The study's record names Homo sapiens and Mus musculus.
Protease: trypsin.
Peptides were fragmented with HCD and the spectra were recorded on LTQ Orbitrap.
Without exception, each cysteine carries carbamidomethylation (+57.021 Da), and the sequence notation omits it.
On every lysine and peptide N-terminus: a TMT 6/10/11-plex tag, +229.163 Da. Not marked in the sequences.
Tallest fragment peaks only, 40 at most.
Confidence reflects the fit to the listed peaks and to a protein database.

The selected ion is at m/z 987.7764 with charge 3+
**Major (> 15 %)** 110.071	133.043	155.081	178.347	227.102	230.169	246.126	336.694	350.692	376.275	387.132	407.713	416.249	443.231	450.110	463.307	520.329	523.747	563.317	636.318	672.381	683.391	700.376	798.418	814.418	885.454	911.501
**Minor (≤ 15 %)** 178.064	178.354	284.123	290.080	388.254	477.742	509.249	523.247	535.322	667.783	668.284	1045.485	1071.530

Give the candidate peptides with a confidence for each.
WFHNACCECIGPECIDYGSK
Confidence in the match: almost certain

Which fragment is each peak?
110.071 (Imm-H) | 133.043 (Imm-C(cam)) | 155.081 (GP internal) | 227.102 (PE internal) | 230.169 (tag ion) | 284.123 (GPE internal) | 290.080 (CE internal) | 350.692 (b3++) | 376.275 (y1) | 387.132 (PEC internal) | 388.254 (a1) | 407.713 (b4++) | 416.249 (b1) | 443.231 (b5++) | 450.110 (CCE internal) | 463.307 (y2) | 520.329 (y3) | 523.247 (b6++) | 523.747 (b6++ iso1) | 535.322 (a2) | 563.317 (b2) | 667.783 (b8++) | 668.284 (b8++ iso1) | 672.381 (a3) | 683.391 (y4) | 700.376 (b3) | 798.418 (y5) | 814.418 (b4) | 885.454 (b5) | 911.501 (y6) | 1045.485 (b6) | 1071.530 (y7)